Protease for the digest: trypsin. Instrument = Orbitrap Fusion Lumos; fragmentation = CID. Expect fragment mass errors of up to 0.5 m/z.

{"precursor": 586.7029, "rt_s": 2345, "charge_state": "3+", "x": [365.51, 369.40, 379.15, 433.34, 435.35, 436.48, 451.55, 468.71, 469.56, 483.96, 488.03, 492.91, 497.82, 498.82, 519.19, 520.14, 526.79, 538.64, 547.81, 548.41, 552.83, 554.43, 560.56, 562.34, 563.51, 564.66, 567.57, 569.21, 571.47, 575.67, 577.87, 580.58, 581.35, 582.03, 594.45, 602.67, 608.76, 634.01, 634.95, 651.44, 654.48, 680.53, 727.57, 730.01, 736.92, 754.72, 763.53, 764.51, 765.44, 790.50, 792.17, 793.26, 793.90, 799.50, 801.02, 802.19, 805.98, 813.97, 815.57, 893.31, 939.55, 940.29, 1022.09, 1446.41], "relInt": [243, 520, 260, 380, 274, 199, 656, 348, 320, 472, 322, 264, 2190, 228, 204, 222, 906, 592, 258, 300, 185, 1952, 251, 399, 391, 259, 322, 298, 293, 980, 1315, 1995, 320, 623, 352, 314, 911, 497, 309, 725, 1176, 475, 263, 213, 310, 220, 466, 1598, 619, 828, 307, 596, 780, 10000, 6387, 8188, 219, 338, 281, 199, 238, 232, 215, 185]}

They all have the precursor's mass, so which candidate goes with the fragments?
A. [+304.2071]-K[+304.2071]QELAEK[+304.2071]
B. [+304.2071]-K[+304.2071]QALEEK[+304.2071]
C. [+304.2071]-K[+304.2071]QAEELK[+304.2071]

Option A.

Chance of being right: 0.99
What each peak is: {"497.82": "b3^2+", "580.58": "y2", "554.43": "b4^2+", "764.51": "y4", "654.48": "b6^2+", "651.44": "y3", "451.55": "y1", "765.44": "y4 iso1", "369.40": "b1^2+"}